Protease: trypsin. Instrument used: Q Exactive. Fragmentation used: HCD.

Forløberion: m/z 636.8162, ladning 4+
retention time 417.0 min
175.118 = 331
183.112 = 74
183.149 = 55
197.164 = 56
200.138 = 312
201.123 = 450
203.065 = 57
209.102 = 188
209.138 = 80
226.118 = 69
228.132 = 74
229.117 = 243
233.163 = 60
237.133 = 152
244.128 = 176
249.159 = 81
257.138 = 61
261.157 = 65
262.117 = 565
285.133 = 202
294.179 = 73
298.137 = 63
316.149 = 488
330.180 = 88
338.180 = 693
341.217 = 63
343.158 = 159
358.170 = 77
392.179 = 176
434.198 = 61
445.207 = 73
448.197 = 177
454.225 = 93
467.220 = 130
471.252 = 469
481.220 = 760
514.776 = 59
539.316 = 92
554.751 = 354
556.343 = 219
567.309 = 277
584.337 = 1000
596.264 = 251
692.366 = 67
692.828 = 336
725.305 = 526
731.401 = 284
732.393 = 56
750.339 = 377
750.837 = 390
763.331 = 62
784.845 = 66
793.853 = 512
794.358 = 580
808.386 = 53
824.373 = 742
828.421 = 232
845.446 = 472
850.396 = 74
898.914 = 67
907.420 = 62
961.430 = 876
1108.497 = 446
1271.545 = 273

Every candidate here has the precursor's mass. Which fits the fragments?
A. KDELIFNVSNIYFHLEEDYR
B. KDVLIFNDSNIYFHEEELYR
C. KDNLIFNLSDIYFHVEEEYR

Answer: C
Matched ions (b and y): 10 for A, 3 for B and 21 for C.

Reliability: near certain, 99%
Fragment assignments:
ion	m/z
y1 +R	175.118
y2 +Y	338.180
y3 +E	467.220
y4 +E	596.264
y5 +E	725.305
y6 +V	824.373
y7 +H	961.430
y7++	481.220
y8 +F	1108.497
y8++	554.751
y10++ +IY	692.828
y11++ +D	750.339
y12++ +S	793.853
y13++ +L	850.396
y14++ +N	907.420
b2 +KD	244.128
b3 +N	358.170
b4 +L	471.252
b5 +I	584.337
b6 +F	731.401
b7 +N	845.446
y12-H2O++	784.845
b2-H2O	226.118
b4-NH3	454.225
b5-NH3	567.309
b7-NH3	828.421
b9-NH3++	514.776
a5	556.343
internal LS-H2O	183.112
internal NL-CO	200.138
internal LS	201.123
internal SD	203.065
internal HV-CO	209.138
internal NL	228.132
internal DI	229.117
internal IF-CO	233.163
internal HV	237.133
internal FH-CO	257.138
internal IF	261.157
internal FN	262.117
internal FH	285.133
internal LSD-H2O	298.137
internal LSD	316.149
internal NLI	341.217
internal DNL	343.158
internal DIY	392.179
internal YFH	448.197
y11++ 13C	750.837
y12++ 13C	794.358